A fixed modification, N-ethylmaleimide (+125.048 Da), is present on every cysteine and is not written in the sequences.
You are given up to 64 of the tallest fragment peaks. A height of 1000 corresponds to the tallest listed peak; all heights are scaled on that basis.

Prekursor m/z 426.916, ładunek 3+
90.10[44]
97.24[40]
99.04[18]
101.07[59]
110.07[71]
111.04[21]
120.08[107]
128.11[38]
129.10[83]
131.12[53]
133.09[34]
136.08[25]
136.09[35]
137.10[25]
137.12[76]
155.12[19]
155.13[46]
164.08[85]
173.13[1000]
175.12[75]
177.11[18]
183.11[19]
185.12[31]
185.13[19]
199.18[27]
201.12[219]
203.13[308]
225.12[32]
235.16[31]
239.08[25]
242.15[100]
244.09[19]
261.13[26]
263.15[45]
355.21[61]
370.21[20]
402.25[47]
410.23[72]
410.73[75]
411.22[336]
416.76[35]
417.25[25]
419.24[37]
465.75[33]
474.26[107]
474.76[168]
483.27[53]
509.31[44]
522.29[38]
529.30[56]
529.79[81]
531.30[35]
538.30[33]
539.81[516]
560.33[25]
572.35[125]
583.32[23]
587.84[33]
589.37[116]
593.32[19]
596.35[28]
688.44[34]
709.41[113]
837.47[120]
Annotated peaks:
  101.07 imm Q
  110.07 imm H
  173.13 a2+
  175.12 y1+
  183.11 b2-H2O+
  201.12 b2+
  242.15 int. LQ
  355.21 y6++
  370.21 int. LQQ
  402.25 y3+
  410.73 y7-NH3++
  419.24 y7++
  474.76 y8-NH3++
  483.27 y8++
  531.30 y9-NH3++
  539.81 y9++
  572.35 y5+
  587.84 y10-NH3++
  596.35 y10++
  709.41 y6+
  837.47 y7+
Call: SLLQQHGIQVR (confidence 0.99)
PTMs: none
Chemical formula: C55H95N19O16
Matched intensity: 55%
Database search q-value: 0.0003

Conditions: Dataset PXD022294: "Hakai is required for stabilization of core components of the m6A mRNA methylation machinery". The origin of the sample is Drosophila melanogaster. Experimental condition: strain: S2R+; material: cells; silac mix: Hakai knockdown (heavy) vs lacZ control knockdown (light), forward. The digesting enzyme was trypsin. MS/MS on Q Exactive Plus, fragmentation by HCD.